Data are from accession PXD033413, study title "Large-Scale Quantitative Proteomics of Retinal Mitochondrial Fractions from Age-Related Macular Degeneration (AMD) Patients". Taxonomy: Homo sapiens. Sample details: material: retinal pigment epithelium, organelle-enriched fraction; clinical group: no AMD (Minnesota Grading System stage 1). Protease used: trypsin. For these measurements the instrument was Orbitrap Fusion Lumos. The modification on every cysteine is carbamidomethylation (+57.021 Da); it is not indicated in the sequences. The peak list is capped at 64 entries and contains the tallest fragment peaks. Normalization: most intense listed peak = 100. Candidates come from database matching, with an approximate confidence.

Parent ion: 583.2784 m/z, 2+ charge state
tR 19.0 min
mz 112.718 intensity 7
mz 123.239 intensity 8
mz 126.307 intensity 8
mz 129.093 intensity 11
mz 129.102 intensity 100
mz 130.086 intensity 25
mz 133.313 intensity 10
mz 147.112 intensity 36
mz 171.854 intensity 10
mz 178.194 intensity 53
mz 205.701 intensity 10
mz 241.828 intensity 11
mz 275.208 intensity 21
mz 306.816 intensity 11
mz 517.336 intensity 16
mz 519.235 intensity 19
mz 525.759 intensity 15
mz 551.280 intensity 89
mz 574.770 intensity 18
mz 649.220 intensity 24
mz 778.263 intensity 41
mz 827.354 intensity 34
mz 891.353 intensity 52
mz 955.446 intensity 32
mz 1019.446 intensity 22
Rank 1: DRDM(ox)DELKK (confidence 99%)
Chemical formula: C46H80N14O19S
Calculated mass: 1164.5445 Da
Precursor error: -1.9 ppm
Taxon: Homo sapiens
Neutral mass: 1164.542 Da
Residues the ladder does not order: R2-D5
Matched peaks:
- y1-H2O, 129.102
- y1-NH3, 130.086
- y1, 147.112
- y2, 275.208
- y4, 517.336
- y8^2, 525.759
- prec-CH4SO^2, 551.280
- prec-NH3^2, 574.770
- b5, 649.220
- b6, 778.263
- b7-CH4SO, 827.354
- b7, 891.353
- b8-CH4SO, 955.446
- b8, 1019.446